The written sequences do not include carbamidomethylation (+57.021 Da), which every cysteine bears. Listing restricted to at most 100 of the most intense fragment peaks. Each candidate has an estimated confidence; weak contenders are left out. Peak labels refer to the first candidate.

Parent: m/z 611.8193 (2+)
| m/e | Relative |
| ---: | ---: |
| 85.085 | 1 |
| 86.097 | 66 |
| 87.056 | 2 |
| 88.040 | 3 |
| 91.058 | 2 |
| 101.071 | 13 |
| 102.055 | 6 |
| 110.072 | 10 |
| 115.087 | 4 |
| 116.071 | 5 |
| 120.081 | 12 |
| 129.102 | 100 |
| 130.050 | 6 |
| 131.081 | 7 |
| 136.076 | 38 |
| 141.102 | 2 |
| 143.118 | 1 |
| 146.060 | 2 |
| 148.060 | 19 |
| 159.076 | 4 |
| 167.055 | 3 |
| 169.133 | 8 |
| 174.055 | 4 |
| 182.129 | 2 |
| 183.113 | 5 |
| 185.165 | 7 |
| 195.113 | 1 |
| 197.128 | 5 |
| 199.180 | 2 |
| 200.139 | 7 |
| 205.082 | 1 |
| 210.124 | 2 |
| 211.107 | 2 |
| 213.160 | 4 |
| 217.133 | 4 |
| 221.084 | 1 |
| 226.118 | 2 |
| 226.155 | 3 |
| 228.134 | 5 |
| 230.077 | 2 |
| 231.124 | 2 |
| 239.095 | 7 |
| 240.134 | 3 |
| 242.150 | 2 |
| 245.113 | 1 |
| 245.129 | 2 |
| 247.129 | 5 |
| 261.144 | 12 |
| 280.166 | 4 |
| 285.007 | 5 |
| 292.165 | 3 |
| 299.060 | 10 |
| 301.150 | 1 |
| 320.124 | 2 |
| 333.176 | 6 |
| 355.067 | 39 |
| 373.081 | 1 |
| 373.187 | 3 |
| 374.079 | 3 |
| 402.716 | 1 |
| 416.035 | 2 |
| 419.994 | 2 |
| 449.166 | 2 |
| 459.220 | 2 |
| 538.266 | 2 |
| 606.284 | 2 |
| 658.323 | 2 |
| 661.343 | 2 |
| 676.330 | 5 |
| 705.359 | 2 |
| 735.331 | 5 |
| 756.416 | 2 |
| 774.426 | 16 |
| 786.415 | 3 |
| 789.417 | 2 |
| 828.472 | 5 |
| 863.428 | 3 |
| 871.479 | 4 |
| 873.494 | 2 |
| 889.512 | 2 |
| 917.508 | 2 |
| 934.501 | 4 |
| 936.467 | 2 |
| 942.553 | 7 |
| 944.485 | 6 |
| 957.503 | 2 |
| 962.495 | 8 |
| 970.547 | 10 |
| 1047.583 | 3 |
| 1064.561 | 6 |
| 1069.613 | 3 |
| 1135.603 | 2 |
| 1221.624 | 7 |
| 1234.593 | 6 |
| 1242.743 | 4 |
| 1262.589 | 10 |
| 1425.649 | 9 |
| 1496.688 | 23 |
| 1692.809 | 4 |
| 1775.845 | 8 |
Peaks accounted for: 148.06 y(1) +E, 261.14 y(2) +L, 936.47 y(8), 1064.56 y(9) +K, 1135.60 y(10) +A, 159.08 b(2) +SA, 459.22 b(5) +KGD, 606.28 b(6) +F, 735.33 b(7) +E, 863.43 b(8) +K, 962.50 b(9) +V, 130.05 y(1)-H2O, 944.49 b(9)-H2O, 131.08 a(2), 934.50 a(9), 301.15 internal-KGD, 320.12 internal-GDF, 449.17 internal-GDFE, 86.10 imm(L/I), 88.04 imm(D), 102.06 imm(E), 120.08 imm(F)
First choice: SAKGDFEKVLE
Confidence in the match: 99%
Competing matches: none
Modifications: none; Molecular formula: C54H87N13O19; Intensity explained: 26%; Cleavages seen: 9 of 10; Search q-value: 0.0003

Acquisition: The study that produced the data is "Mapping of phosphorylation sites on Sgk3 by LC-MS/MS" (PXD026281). Sample organism: Homo sapiens. Affinity- and ion-exchange-purified Sgk3 was reduced, alkylated with iodoacetamide, digested with GluC in urea/ammonium bicarbonate, and desalted on C18 stagetips. Nano-LC on a C18 column with a 60 min gradient, then data-dependent HCD on a Q Exactive HF or HF-X. Recorded for this sample: strain: HEK 293T cells (expression host); material: purified recombinant Sgk3 protein; extract: GluC digest. The sample was digested using Glu-C. The software merged each recognised isotope cluster into one peak at charge 1.